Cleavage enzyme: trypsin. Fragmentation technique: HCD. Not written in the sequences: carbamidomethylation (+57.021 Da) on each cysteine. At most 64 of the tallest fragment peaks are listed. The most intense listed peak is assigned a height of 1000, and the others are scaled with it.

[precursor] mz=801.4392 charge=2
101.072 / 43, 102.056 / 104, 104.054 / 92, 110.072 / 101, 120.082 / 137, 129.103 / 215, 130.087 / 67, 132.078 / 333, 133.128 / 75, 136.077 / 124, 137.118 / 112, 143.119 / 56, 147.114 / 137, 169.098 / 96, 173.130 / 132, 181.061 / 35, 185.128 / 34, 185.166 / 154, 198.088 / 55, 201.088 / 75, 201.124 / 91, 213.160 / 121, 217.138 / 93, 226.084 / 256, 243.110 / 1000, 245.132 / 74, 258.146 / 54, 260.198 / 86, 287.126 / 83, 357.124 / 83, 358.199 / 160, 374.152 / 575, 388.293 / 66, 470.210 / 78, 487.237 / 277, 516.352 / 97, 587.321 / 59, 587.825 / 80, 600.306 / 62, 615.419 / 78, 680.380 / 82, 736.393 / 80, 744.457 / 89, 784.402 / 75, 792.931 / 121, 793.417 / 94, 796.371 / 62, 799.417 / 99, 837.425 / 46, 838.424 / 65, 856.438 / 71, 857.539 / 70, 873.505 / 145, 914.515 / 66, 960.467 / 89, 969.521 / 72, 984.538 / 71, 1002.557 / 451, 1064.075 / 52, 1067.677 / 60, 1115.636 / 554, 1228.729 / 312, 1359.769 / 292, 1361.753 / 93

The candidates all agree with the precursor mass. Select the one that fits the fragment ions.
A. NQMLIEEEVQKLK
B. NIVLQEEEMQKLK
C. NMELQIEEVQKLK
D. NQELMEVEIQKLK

A
In terms of matched b and y ions, the counts are 15 for A, 4 for B, 7 for C and 8 for D.

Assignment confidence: 99%
Peak identities: [(101.07, "immonium Q"), (102.06, "immonium E"), (104.05, "immonium M"), (129.10, "y1-H2O"), (130.09, "y1-NH3"), (147.11, "y1"), (217.14, "internal-ML-CO"), (226.08, "b2-NH3"), (243.11, "b2"), (245.13, "internal-ML"), (260.20, "y2"), (357.12, "b3-NH3"), (374.15, "b3"), (388.29, "y3"), (470.21, "b4-NH3"), (487.24, "b4"), (516.35, "y4"), (615.42, "y5"), (680.38, "y11²⁺"), (744.46, "y6"), (792.93, "prec-NH3²⁺"), (873.51, "y7"), (984.54, "y8-H2O"), (1002.56, "y8"), (1115.64, "y9"), (1228.73, "y10"), (1359.77, "y11")]